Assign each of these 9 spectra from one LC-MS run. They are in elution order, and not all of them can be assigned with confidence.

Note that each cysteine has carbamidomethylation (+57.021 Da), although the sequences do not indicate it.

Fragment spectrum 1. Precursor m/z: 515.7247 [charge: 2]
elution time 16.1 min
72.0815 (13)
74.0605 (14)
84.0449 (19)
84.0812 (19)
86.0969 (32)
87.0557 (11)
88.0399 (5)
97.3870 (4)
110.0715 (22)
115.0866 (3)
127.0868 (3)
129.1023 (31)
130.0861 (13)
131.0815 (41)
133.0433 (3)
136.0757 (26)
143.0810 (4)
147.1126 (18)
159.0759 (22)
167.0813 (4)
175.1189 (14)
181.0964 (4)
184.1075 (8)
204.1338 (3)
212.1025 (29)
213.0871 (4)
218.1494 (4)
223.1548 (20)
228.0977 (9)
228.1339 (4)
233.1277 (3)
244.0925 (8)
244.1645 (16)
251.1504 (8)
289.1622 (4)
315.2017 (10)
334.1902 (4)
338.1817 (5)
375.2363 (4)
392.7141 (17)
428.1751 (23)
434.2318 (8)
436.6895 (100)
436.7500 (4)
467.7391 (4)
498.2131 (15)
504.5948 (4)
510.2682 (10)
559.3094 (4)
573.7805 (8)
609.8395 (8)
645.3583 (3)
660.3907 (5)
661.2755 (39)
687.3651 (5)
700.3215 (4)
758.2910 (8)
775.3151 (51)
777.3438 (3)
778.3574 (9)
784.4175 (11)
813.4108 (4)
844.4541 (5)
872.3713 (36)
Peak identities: no assignments
Suggested sequence: not identified

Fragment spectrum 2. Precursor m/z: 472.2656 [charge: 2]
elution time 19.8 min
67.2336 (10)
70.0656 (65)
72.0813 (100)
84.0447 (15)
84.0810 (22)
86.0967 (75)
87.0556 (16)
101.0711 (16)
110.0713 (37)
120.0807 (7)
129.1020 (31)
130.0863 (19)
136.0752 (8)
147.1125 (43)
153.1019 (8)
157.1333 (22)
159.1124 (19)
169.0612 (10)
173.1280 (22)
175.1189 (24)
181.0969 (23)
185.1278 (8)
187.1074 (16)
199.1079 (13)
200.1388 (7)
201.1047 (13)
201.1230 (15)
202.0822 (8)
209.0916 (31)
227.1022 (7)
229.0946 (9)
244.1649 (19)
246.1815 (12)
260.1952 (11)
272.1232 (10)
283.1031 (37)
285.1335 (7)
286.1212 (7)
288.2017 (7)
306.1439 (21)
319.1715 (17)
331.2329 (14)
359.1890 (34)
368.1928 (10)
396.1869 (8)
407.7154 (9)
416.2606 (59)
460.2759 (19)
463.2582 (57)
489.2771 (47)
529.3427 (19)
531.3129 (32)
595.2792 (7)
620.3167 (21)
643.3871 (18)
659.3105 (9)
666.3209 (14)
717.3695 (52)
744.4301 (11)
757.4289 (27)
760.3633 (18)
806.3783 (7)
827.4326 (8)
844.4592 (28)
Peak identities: 147.1125 y1+; 260.1952 y2+; 331.2329 y3+; 460.2759 y4+; 531.3129 y5+; 129.1020 y1-H2O+; 130.0863 y1-NH3+; 169.0612 b2-NH3+; 283.1031 b3-NH3+; 396.1869 b4-NH3+; 595.2792 b6-H2O+; 666.3209 b7-H2O+; 101.0711 a1+; 463.2582 parent-H2O++; 272.1232 internal AEA; 84.0447 imm. E-H2O; 84.0810 imm. K-NH3; 86.0967 imm. L/I; 87.0556 imm. N
Suggested sequence: QGNLAEAIK
Conf.: 90%
Formula: C40H70N12O14
Mass error: +3.4 ppm
Protein match: J domain-containing protein (NEZAVI_LOCUS12005, A0A9P0HIW6)
Species: Nezara viridula
Probable second peptide in the scan: EPPMGLGSR, charge 2, m/z 472.24; its peaks: 175.1189 y1+; 227.1022 b2+; 319.1715 y3+; 489.2771 y5+; 620.3167 y6+; 717.3695 y7+

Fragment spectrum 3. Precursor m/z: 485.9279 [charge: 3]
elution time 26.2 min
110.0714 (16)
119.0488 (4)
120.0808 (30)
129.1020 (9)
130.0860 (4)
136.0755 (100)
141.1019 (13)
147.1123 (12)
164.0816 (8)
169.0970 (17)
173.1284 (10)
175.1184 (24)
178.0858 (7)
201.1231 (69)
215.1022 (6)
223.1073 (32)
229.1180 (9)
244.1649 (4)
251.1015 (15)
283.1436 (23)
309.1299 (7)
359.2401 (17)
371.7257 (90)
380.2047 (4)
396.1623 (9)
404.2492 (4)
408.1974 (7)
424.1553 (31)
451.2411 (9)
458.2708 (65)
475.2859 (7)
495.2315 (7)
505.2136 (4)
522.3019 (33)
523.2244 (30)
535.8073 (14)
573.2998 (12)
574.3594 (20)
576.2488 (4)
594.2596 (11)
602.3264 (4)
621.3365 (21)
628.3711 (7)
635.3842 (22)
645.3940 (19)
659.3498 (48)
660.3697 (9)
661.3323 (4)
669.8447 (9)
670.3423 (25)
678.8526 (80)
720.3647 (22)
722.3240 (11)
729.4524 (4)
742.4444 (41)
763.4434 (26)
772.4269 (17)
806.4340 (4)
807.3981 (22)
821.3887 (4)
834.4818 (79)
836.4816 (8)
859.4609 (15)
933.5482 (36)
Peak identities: no assignments
Suggested sequence: none found
Some peaks fit a peptide that may have been co-isolated: DIPAVASGIK, charge 2, m/z 485.78; its peaks: 147.1123 y1+; 229.1180 b2+; 404.2492 y4+; 475.2859 y5+; 574.3594 y6+; 645.3940 y7+; 742.4444 y8+

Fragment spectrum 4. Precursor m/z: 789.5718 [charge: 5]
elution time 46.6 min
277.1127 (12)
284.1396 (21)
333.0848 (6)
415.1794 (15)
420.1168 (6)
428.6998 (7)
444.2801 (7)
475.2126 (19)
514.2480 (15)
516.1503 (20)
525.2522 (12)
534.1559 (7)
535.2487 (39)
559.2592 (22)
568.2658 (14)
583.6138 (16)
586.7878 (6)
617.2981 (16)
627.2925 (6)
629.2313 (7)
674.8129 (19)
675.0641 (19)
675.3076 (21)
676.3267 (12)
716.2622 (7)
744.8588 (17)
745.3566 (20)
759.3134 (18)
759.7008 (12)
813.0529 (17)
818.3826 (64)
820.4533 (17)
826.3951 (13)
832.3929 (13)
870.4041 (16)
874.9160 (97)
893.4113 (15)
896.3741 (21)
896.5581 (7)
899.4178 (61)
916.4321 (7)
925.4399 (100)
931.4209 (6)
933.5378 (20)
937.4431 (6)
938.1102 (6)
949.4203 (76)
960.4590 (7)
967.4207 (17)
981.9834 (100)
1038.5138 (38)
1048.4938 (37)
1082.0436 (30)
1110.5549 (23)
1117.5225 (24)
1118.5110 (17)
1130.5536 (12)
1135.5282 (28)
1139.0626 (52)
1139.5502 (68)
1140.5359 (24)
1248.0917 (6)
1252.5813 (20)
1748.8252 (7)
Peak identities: no assignments
Suggested sequence: unassigned

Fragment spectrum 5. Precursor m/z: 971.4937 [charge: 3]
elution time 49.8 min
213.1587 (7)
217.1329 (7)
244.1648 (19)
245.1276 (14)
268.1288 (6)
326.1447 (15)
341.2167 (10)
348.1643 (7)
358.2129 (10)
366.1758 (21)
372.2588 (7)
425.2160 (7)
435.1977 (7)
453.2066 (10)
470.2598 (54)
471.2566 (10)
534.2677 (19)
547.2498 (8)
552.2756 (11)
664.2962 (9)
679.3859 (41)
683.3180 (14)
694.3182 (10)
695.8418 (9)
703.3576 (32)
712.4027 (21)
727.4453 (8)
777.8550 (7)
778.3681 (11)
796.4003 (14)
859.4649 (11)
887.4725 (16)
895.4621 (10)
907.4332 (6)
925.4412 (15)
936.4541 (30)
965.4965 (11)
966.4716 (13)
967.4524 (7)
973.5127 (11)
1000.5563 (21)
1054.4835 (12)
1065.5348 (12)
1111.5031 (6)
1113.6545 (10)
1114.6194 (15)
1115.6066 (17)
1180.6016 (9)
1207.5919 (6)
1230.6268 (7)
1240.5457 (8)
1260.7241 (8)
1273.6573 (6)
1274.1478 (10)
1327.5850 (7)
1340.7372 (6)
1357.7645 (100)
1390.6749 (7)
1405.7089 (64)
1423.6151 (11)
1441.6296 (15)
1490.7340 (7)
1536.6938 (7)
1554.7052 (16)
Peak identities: no assignments
Suggested sequence: none found

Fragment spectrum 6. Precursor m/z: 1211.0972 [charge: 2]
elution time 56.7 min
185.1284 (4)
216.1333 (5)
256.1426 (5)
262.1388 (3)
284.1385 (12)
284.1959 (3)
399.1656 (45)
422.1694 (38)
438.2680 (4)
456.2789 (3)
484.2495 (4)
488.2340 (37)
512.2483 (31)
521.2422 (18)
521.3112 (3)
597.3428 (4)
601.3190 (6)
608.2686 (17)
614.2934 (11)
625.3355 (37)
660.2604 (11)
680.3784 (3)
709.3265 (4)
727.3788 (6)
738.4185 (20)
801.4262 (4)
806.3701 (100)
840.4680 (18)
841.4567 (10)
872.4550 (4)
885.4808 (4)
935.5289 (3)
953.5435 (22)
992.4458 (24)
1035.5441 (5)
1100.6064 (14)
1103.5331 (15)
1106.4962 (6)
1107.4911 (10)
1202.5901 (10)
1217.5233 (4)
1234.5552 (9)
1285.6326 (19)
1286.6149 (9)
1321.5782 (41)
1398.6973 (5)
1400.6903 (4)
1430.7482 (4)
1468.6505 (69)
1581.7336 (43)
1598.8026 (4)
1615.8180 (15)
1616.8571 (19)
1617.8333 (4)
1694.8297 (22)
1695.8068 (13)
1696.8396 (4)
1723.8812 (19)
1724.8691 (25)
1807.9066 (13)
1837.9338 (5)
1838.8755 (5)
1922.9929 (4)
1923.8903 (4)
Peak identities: no assignments
Suggested sequence: no peptide assigned

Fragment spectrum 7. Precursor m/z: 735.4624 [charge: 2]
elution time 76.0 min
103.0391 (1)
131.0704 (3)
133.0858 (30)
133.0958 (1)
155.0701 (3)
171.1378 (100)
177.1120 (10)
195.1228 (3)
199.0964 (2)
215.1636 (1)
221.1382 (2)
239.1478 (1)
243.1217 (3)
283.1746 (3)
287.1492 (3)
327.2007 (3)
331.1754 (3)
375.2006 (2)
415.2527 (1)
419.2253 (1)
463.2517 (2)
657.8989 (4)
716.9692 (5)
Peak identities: no assignments
Suggested sequence: unidentified

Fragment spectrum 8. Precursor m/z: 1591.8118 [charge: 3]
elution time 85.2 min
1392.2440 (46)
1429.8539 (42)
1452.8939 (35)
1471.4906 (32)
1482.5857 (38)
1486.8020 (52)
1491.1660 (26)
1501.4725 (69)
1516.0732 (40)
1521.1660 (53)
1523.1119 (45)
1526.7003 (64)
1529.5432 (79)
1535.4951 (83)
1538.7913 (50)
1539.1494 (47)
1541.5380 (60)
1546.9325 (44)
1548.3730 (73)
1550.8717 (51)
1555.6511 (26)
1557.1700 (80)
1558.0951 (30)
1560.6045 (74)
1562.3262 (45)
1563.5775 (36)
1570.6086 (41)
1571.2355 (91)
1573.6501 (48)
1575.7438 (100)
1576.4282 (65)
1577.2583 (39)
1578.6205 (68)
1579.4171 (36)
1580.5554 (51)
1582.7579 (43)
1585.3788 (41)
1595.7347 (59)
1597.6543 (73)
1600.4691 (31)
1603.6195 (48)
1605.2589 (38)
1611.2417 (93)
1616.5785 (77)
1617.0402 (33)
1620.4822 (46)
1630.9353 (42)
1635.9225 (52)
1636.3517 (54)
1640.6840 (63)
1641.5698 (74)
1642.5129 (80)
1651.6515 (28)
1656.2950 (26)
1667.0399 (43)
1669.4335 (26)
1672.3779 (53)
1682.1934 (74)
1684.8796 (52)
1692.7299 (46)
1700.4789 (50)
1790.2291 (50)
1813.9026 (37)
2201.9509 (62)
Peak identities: no assignments
Suggested sequence: no reliable match

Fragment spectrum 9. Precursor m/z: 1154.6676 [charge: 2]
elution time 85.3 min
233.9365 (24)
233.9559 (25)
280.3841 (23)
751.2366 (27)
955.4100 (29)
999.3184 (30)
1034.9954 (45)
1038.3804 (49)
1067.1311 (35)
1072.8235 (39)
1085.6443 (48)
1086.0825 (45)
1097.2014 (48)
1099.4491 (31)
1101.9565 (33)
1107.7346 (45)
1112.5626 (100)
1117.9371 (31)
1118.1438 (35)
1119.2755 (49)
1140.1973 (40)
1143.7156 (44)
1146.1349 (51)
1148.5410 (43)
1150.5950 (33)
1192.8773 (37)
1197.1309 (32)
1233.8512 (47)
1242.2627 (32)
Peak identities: no assignments
Suggested sequence: no peptide assigned

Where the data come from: The sample was taken from Nezara viridula. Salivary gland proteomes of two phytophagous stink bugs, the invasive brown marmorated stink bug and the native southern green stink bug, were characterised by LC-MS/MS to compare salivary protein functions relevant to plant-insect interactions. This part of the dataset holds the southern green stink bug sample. Salivary glands from four mature females dissected, crushed and sonicated in extraction buffer; reduced, alkylated, cleaned up with a 2D Clean-Up Kit, digested in solution with trypsin; LC-MS/MS on Q Exactive Plus, positive ion mode. Experimental condition: material: salivary glands; sex and stage: mature female; extract: soluble protein extract, trypsin digest. Protein digestion was performed with trypsin. Instrument of acquisition: Q Exactive Plus.